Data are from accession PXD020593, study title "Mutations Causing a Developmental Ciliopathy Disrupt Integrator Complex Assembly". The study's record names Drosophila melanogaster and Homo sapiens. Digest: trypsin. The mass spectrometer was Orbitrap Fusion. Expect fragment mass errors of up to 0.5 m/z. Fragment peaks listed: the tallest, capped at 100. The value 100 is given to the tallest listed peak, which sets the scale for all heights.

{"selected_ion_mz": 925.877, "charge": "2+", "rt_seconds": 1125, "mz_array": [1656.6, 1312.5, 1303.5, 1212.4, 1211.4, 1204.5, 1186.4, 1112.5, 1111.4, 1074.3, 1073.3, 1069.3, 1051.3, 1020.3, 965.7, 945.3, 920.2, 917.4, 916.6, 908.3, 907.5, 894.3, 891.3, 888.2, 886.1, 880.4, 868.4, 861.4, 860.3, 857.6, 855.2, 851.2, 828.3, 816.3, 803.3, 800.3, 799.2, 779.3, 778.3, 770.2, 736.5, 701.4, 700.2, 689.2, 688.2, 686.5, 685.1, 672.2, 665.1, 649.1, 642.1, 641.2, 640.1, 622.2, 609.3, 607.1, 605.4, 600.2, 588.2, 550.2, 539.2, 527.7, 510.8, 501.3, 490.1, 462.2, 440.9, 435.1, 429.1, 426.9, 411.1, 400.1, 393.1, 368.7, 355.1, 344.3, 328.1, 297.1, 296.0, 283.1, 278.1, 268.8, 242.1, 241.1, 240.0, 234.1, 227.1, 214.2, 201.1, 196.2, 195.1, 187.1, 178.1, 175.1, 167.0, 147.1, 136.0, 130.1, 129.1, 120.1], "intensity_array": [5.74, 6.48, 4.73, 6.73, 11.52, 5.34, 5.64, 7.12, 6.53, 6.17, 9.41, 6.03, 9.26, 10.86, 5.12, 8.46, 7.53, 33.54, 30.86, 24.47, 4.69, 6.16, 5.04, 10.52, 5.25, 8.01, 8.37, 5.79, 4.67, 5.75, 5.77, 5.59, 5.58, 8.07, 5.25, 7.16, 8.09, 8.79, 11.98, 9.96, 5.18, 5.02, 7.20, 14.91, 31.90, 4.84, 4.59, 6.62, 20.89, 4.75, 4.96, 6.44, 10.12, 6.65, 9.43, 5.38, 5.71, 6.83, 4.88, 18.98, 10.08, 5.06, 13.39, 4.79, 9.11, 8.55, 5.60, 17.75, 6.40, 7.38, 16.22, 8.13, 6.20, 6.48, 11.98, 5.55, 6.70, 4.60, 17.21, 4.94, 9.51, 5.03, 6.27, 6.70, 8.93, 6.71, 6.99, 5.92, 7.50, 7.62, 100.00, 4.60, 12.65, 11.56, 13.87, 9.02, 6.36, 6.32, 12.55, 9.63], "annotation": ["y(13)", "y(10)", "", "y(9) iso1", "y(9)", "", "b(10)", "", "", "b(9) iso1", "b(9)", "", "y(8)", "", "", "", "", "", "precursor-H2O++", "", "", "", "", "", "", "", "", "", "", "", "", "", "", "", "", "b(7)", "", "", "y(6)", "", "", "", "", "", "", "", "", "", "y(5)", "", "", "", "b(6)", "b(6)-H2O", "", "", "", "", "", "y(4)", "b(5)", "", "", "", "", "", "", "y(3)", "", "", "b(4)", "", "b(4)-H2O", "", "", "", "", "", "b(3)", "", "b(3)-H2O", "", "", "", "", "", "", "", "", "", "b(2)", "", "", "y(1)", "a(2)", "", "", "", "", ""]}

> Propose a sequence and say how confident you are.
GHTDQTC(+57.02)C(+57.02)LIDDMER
Posterior probability: 99%
Other candidates: none

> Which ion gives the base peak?
It is b(2) at m/z 195.1: the first 2 residues (GH), charge 1+.

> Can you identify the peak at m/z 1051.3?
At m/z 1051.3: y(8), corresponding to the last 8 residues (CLIDDMER), charge 1+.

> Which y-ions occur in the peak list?
y1, y3, y4, y5, y6, y8, y9, y10 and y13.

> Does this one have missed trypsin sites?
No missed cleavages.